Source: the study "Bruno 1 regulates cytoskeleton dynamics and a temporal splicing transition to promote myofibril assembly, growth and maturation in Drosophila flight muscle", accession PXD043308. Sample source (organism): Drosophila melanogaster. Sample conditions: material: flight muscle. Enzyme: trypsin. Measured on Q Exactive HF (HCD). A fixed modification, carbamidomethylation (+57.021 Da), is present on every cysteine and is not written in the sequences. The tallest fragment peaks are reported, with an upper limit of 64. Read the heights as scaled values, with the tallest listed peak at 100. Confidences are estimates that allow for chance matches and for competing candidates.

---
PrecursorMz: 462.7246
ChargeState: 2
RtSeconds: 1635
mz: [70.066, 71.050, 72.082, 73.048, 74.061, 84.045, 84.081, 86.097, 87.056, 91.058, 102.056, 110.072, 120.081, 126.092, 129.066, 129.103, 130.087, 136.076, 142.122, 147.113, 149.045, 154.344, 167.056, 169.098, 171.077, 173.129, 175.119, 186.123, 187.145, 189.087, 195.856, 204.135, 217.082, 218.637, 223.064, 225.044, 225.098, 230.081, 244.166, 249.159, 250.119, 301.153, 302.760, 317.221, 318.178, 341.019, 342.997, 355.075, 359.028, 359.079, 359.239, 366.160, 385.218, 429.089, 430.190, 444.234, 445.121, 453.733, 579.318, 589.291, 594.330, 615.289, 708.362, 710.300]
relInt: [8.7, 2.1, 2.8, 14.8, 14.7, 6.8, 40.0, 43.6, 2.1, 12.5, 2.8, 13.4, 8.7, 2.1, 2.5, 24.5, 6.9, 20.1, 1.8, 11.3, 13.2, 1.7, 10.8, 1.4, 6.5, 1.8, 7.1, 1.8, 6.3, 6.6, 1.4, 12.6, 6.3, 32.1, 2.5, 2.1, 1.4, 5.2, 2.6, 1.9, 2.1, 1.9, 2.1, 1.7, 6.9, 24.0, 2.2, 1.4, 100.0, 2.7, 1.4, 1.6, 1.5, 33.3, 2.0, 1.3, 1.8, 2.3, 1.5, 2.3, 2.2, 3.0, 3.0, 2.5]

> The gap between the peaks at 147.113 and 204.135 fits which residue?
The interval measures 57.022 and matches glycine (G), residue mass 57.021.

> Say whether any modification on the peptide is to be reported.
No modification to report.

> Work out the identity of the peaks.
147.11  y1 +K
204.14  y2 +G
318.18  y3 +N
594.33  y5 +YL
708.36  y6 +N
217.08  b2 +TD
129.10  y1-H2O
130.09  y1-NH3
186.12  y2-H2O
301.15  y3-NH3
74.06  a1
189.09  a2
84.08  imm. K-NH3
86.10  imm. L/I
87.06  imm. N
136.08  imm. Y

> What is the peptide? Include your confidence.
TDNYLNGK 99%